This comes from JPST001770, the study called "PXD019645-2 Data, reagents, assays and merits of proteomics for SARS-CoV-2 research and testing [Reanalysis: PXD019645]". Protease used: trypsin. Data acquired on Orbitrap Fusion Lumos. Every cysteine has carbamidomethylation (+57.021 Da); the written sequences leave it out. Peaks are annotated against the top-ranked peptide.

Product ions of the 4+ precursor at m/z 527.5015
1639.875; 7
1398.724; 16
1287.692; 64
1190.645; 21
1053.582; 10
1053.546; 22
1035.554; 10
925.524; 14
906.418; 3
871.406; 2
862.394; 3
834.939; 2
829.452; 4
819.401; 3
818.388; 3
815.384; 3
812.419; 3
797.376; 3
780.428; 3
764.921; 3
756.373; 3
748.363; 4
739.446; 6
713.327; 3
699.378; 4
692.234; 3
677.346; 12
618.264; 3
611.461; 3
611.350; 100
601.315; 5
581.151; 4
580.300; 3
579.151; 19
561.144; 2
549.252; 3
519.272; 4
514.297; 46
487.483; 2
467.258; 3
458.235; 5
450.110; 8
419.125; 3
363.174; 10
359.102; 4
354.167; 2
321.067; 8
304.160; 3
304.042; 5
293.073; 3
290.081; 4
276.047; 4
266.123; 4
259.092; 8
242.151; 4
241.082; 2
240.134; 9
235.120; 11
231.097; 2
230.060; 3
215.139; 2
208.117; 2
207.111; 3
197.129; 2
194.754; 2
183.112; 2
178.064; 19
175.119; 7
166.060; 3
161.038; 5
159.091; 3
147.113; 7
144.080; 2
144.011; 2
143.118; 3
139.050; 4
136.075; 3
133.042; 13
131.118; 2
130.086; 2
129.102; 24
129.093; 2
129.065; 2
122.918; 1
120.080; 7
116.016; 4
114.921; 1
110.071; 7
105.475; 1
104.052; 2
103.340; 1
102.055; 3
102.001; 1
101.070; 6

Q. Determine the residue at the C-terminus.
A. R, that is, arginine.

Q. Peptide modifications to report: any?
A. None to report.

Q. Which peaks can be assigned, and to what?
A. 175.119: y1 | 304.160: y2 | 514.297: y4 | 611.350: y5 | 739.446: y6 | 925.524: y7 | 1053.582: y8 | 1190.645: y9 | 1287.692: y10 | 764.921: y12^2 | 321.067: b2 | 450.110: b3 | 579.151: b4 | 692.234: b5 | 1398.724: y11-17 | 699.378: y11-18^2 | 1639.875: y13-18 | 561.144: b4-18 | 133.042: a1 | 293.073: a2 | 231.097: internal EE-28 | 235.120: internal PH | 241.082: internal EE-18 | 242.151: internal IQ | 259.092: internal EE | 266.123: internal HQ | 290.081: internal CE | 363.174: internal QPH | 419.125: internal CEE | 549.252: internal PHQW | 580.300: internal HQWK | 677.346: internal PHQWK | 101.070: immonium Q | 102.055: immonium E | 110.071: immonium H | 159.091: immonium W

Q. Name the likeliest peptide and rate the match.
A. CCEEIQPHQWKPPIER
Chance of being right: 99%

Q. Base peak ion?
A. The peak at m/z 611.350 comes from y5, that is, the last 5 residues (PPIER), charge 1+.

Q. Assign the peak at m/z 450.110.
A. m/z 450.110 is due to b3, that is, the first 3 residues (CCE), charge 1+.

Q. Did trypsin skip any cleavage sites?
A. Zero.

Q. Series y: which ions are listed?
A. y1, y2, y4, y5, y6, y7, y8, y9, y10 and y12.